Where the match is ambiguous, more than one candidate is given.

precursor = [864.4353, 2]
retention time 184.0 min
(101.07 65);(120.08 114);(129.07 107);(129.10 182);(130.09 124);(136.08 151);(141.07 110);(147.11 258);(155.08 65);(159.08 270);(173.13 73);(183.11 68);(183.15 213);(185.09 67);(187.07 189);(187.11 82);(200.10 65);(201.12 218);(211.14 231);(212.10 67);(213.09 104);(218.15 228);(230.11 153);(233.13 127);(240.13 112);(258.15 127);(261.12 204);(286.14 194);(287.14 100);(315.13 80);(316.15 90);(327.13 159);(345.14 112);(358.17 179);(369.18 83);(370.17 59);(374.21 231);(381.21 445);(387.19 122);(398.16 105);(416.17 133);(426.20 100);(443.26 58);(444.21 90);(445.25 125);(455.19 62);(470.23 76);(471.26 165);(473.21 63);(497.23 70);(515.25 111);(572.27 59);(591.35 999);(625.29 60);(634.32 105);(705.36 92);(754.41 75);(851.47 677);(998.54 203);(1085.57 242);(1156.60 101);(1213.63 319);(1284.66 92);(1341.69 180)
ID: ADVTGAGASFPYPIYAK - firm
Mods: none
Formula: C81H118N18O24
Precursor mass error: -0.3 ppm
Share of listed intensity explained: 84%
Cleavages seen: 14 of 16
Organism: Bordetella bronchiseptica
Measured neutral mass: 1726.856 Da
Peptide ends: one end was not made by the enzyme
Order not fixed by the main ion series: A1-D2, P13-I14
Peak annotations:
| m/z | ion |
|---|---|
| 101.07 | GA-CO internal |
| 120.08 | F immonium |
| 129.07 | GA internal |
| 129.10 | y1-H2O |
| 130.09 | y1-NH3 |
| 136.08 | Y immonium |
| 147.11 | y1 |
| 159.08 | a2 |
| 183.15 | PI-CO internal |
| 187.07 | b2 |
| 200.10 | AGA internal |
| 201.12 | y2-NH3 |
| 211.14 | PI internal |
| 212.10 | TGA-H2O internal |
| 218.15 | y2 |
| 230.11 | TGA internal |
| 233.13 | PY-CO internal |
| 258.15 | a3 |
| 261.12 | PY internal |
| 286.14 | b3 |
| 287.14 | TGAG internal |
| 316.15 | DVT internal |
| 358.17 | PYP internal |
| 369.18 | b4-H2O |
| 374.21 | YPI internal |
| 381.21 | y3 |
| 387.19 | b4 |
| 426.20 | b5-H2O |
| 444.21 | b5 |
| 445.25 | PIYA internal |
| 471.26 | PYPI internal |
| 497.23 | b6-H2O |
| 515.25 | b6 |
| 572.27 | b7 |
| 591.35 | y5 |
| 625.29 | b8-H2O |
| 634.32 | y12-NH3++ |
| 705.36 | PYPIYA internal |
| 754.41 | y6 |
| 851.47 | y7 |
| 998.54 | y8 |
| 1085.57 | y9 |
| 1156.60 | y10 |
| 1213.63 | y11 |
| 1284.66 | y12 |
| 1341.69 | y13 |

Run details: Sample: Bordetella bronchiseptica. Conditions of this sample: material: cells; medium: Stainer-Scholte medium. Proteins were proteolysed with trypsin. The data come from Q Exactive.